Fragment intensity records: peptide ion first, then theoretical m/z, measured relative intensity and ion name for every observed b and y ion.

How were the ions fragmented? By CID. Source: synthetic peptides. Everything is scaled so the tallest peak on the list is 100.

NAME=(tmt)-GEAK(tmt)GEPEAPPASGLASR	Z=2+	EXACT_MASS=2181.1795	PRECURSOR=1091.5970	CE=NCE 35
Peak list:
416.234 <6> <b2>
487.271 <3> <b3>
503.294 <3> <y5>
590.326 <5> <y6>
661.363 <1> <y7>
664.367 <3> <b9^2+>
712.893 <2> <b10^2+>
758.416 <6> <y8>
796.938 <2> <b12^2+>
840.454 <3> <b13^2+>
844.529 <24> <b4>
848.465 <7> <y15^2+>
855.468 <71> <y9>
868.965 <3> <b14^2+>
883.984 <34> <y16^2+>
901.551 <12> <b5>
925.507 <8> <b15^2+>
926.505 <59> <y10>
948.505 <4> <y17^2+>
961.025 <4> <b16^2+>
1004.541 <5> <b17^2+>
1030.593 <96> <b6>
1055.548 <11> <y11>
1127.646 <2> <b7>
1152.601 <100> <y12>
1256.689 <56> <b8>
1281.643 <6> <y13>
1327.726 <60> <b9>
1338.665 <28> <y14>
1424.779 <4> <b10>
1592.868 <4> <b12>
1679.901 <2> <b13>
1695.923 <4> <y15>
1736.922 <2> <b14>
1766.960 <7> <y16>
1850.006 <3> <b15>
1921.043 <2> <b16>

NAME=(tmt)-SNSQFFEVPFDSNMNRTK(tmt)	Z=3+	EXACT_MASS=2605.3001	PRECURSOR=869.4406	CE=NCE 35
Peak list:
317.202 <3> <b1>
374.237 <2> <y4^2+>
376.276 <13> <y1>
431.245 <6> <b2>
439.758 <2> <y5^2+>
477.323 <12> <y2>
496.779 <2> <y6^2+>
518.277 <9> <b3>
540.295 <100> <y7^2+>
597.809 <4> <y8^2+>
633.424 <2> <y3>
646.336 <28> <b4>
671.343 <3> <y9^2+>
719.869 <91> <y10^2+>
747.467 <9> <y4>
769.403 <61> <y11^2+>
793.404 <37> <b5>
833.925 <9> <y12^2+>
878.508 <3> <y5>
907.459 <18> <y13^2+>
940.473 <16> <b6>
980.993 <17> <y14^2+>
992.551 <4> <y6>
1045.022 <3> <y15^2+>
1065.499 <8> <b16^2+>
1069.515 <63> <b7>
1079.583 <18> <y7>
1088.538 <9> <y16^2+>
1116.023 <3> <b17^2+>
1145.560 <9> <y17^2+>
1168.584 <48> <b8>
1194.610 <7> <y8>
1265.636 <2> <b9>
1341.678 <3> <y9>
1412.705 <2> <b10>
1438.731 <34> <y10>
1527.732 <21> <b11>
1537.799 <3> <y11>
1666.842 <2> <y12>
1813.910 <1> <y13>

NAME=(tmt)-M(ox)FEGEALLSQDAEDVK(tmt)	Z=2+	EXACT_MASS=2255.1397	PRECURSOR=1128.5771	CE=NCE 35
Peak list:
376.276 <27> <y1>
377.206 <6> <b1>
475.344 <100> <y2>
524.274 <2> <b2>
590.371 <32> <y3>
653.317 <11> <b3>
710.338 <3> <b4>
719.414 <9> <y4>
773.912 <3> <y12^2+>
790.451 <97> <y5>
839.381 <19> <b5>
905.478 <26> <y6>
910.418 <19> <b6>
1023.502 <33> <b7>
1033.536 <14> <y7>
1120.568 <4> <y8>
1136.586 <15> <b8>
1223.618 <8> <b9>
1233.652 <49> <y9>
1346.736 <27> <y10>
1351.677 <5> <b10>
1417.774 <35> <y11>
1466.703 <31> <b11>
1537.741 <3> <b12>
1546.816 <4> <y12>
1603.838 <42> <y13>
1666.783 <7> <b13>
1732.880 <6> <y14>
1781.810 <28> <b14>
1879.949 <8> <y15>
1880.879 <15> <b15>

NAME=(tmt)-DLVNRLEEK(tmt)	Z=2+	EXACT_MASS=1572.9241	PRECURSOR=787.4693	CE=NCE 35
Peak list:
345.197 <4> <b1>
376.276 <9> <y1>
458.281 <2> <b2>
505.318 <9> <y2>
535.314 <1> <b7^2+>
557.350 <2> <b3>
599.835 <4> <b8^2+>
615.374 <100> <y8^2+>
634.361 <3> <y3>
671.393 <2> <b4>
747.445 <6> <y4>
827.494 <3> <b5>
940.578 <1> <b6>
1017.589 <1> <y6>
1069.620 <9> <b7>
1116.657 <1> <y7>
1198.663 <9> <b8>
1229.741 <4> <y8>

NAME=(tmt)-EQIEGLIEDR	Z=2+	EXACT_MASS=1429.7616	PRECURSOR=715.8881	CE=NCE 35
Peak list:
290.146 <47> <y2>
359.213 <25> <b1>
419.188 <4> <y3>
487.271 <34> <b2>
532.273 <7> <y4>
600.355 <28> <b3>
645.357 <4> <y5>
702.378 <73> <y6>
729.398 <62> <b4>
786.419 <23> <b5>
831.421 <23> <y7>
899.504 <62> <b6>
944.505 <16> <y8>
1012.588 <45> <b7>
1072.563 <25> <y9>
1141.630 <77> <b8>
1256.657 <100> <b9>

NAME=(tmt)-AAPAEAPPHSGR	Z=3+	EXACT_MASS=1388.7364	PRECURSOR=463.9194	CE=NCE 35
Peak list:
175.119 <1> <y1>
228.619 <10> <y4^2+>
277.146 <8> <y5^2+>
301.207 <1> <b1>
319.172 <4> <y3>
325.672 <100> <y6^2+>
361.191 <44> <y7^2+>
372.244 <9> <b2>
425.712 <2> <y8^2+>
456.231 <5> <y4>
509.757 <1> <y10^2+>
536.293 <4> <b9^2+>
540.334 <13> <b4>
545.275 <1> <y11^2+>
553.284 <34> <y5>
650.337 <34> <y6>
669.377 <43> <b5>
721.374 <3> <y7>
740.414 <46> <b6>

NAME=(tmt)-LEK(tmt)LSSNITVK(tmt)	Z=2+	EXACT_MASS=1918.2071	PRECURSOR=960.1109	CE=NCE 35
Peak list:
343.254 <11> <b1>
376.276 <80> <y1>
472.297 <20> <b2>
475.344 <33> <y2>
489.295 <6> <y7^2+>
515.339 <3> <b5^2+>
558.855 <6> <b6^2+>
576.392 <57> <y3>
615.877 <20> <b7^2+>
672.419 <32> <b8^2+>
689.476 <18> <y4>
722.942 <36> <b9^2+>
724.466 <47> <y9^2+>
772.477 <17> <b10^2+>
788.987 <46> <y10^2+>
803.519 <22> <y5>
829.555 <64> <b3>
890.551 <28> <y6>
942.639 <100> <b4>
977.583 <51> <y7>
1029.671 <23> <b5>
1090.667 <38> <y8>
1116.703 <13> <b6>
1230.746 <44> <b7>
1343.830 <44> <b8>
1444.878 <37> <b9>
1447.925 <23> <y9>
1543.946 <47> <b10>
1576.967 <17> <y10>

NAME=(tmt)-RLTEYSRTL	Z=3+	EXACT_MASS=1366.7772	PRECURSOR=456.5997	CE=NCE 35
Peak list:
193.639 <12> <b1^2+>
365.226 <88> <b4^2+>
389.251 <12> <y3>
446.758 <25> <b5^2+>
476.283 <63> <y4>
490.274 <38> <b6^2+>
499.355 <12> <b2>
639.346 <100> <y5>
768.389 <25> <y6>

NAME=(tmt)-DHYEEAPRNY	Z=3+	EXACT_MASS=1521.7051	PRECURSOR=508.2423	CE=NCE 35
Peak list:
182.081 <2> <y1>
241.632 <10> <b2^2+>
275.143 <6> <y4^2+>
310.661 <3> <y5^2+>
323.163 <21> <b3^2+>
345.197 <17> <b1>
387.685 <71> <b4^2+>
439.704 <3> <y7^2+>
452.206 <2> <b5^2+>
452.225 <69> <y3>
482.256 <100> <b2>
487.724 <45> <b6^2+>
521.235 <8> <y8^2+>
536.251 <2> <b7^2+>
549.278 <71> <y4>
589.765 <46> <y9^2+>
614.301 <4> <b8^2+>
620.315 <37> <y5>
645.319 <11> <b3>
671.323 <8> <b9^2+>
749.358 <57> <y6>
774.362 <2> <b4>
878.400 <23> <y7>
903.405 <1> <b5>
974.442 <2> <b6>
1041.464 <3> <y8>